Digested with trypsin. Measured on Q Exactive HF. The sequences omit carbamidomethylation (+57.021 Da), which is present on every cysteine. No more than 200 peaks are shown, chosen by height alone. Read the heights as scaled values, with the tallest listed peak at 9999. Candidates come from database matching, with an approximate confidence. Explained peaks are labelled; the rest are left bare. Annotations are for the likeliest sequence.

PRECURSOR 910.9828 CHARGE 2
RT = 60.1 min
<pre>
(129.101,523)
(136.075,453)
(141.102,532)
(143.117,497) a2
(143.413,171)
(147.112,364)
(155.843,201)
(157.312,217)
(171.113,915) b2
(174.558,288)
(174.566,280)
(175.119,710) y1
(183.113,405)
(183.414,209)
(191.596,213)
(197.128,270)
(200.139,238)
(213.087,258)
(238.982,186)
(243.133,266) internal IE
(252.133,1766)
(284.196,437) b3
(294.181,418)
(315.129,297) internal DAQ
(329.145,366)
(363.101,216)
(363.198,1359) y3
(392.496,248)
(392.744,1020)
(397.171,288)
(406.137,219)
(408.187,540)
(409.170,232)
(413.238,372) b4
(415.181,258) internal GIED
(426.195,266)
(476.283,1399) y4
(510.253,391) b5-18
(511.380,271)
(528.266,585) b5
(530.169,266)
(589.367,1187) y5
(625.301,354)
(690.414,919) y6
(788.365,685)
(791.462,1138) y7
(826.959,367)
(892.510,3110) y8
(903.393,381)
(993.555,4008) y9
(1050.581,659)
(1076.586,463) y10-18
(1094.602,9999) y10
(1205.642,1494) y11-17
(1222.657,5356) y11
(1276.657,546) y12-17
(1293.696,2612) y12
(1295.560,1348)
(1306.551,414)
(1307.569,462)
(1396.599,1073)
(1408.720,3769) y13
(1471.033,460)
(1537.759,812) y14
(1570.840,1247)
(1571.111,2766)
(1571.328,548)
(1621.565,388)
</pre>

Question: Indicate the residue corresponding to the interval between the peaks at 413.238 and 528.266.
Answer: The two peaks differ by 115.028; this matches aspartate (D), residue mass 115.027.

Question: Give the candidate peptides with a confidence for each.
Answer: LGIEDAQTTTTTILSTR
Confidence in the match: 0.99